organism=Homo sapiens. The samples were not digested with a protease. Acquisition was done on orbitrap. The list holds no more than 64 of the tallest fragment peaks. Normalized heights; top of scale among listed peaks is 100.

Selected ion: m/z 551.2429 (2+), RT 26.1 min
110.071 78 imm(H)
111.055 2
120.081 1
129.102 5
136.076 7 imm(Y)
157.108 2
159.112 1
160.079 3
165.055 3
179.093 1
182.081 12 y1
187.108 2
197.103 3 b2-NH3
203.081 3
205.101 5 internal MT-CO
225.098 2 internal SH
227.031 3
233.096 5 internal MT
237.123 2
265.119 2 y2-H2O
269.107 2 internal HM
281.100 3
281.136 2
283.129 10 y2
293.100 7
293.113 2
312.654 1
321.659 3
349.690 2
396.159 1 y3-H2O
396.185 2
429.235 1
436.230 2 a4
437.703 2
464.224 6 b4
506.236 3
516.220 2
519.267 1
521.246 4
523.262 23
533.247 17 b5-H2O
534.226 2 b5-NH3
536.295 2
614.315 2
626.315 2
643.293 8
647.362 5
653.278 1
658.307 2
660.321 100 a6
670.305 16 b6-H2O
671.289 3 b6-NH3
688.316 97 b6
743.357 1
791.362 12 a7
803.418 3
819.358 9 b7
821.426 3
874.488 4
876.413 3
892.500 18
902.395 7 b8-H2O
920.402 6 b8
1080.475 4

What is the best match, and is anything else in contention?
RGYSSHMTY [99%]

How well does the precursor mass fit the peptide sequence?
Calc. m/z 551.2427, error +0.3 ppm.

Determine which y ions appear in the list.
y1 and y2.

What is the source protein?
Inositol polyphosphate 5-phosphatase K (INPP5K, Q9BT40), residues 298 to 306.